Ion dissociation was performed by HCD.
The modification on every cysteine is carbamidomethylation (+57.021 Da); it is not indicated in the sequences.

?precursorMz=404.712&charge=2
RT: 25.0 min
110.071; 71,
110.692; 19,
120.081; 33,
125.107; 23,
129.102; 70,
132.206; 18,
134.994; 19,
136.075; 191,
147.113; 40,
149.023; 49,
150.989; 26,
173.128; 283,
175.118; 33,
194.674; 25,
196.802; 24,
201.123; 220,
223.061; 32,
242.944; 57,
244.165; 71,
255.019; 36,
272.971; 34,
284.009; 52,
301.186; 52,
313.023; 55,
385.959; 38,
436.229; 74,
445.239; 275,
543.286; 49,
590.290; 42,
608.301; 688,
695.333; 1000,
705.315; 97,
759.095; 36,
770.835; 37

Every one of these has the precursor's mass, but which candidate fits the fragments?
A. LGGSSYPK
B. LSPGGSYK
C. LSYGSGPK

(C)
Matched b and y ions stand at 3 for A, 4 for B and 7 for C.

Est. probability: 0.99
Fragment ions: 147.113 is y1+, 244.165 is y2+, 301.186 is y3+, 445.239 is y5+, 608.301 is y6+, 695.333 is y7+, 201.123 is b2+, 129.102 is y1-H2O+, 590.290 is y6-H2O+, 173.128 is a2+, 136.075 is imm Y